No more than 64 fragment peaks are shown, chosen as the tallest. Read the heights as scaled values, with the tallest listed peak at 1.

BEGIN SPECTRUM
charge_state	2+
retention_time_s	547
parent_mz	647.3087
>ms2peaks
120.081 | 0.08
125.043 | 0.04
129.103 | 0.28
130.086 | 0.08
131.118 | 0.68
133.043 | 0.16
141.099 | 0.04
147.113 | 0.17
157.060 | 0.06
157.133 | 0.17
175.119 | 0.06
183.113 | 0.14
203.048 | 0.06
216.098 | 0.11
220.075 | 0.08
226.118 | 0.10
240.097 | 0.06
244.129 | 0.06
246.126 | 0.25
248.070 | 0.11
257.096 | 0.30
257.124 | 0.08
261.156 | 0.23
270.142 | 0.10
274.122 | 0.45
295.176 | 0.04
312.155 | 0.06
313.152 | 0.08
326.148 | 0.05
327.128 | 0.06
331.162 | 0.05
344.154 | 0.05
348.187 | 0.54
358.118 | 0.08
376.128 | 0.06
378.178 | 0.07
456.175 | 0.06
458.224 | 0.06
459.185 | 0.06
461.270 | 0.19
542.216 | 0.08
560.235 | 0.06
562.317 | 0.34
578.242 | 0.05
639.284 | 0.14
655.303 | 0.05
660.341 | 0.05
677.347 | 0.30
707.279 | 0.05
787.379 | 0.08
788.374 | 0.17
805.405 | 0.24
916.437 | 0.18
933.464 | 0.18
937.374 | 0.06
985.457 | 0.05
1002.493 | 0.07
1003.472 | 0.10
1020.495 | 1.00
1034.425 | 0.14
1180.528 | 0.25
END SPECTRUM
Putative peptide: IC[+57.0215]SQQDTLSNK
Est. probability: 0.99
Molecular formula: C51H88N16O21S
Theoretical neutral mass: 1292.6031 Da
Precursor mass error: -0.2 ppm
Explained intensity: 66%
Bond coverage: 10 of 10
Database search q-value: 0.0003
Source protein: Alpha-fetoprotein (AFP, P02771)
Protein's organism: Homo sapiens
Observed mass: 1292.603 Da
Order not fixed by the main ion series: none
Peak assignments: y1 (147.113); y2 (261.156); y3 (348.187); y4 (461.270); y5 (562.317); y6 (677.347); y7 (805.405); y8 (933.464); y9 (1020.495); y10 (1180.528); b2 (274.122); y1-H2O (129.103); y1-NH3 (130.086); y2-NH3 (244.129); y3-NH3 (331.162); y7-NH3 (788.374); y8-NH3 (916.437); y9-H2O (1002.493); y9-NH3 (1003.472); a2 (246.126); internal-SQ (216.098); internal-C[+57.0215]S-CO (220.075); internal-C[+57.0215]S (248.070); internal-QQ (257.124); internal-SQQ-H2O (326.148); internal-SQQ (344.154); internal-C[+57.0215]SQ-H2O (358.118); internal-C[+57.0215]SQ (376.128); internal-QDTL (458.224); internal-SQQD (459.185); Imm-C(cam) (133.043)

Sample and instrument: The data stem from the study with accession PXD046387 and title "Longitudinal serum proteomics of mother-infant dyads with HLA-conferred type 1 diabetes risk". The sample comes from Homo sapiens. Experimental condition: material: cord blood serum; clinical group: HLA-conferred type 1 diabetes risk; time: birth. Proteins were digested with trypsin. MS/MS on Q Exactive HF, fragmentation by HCD.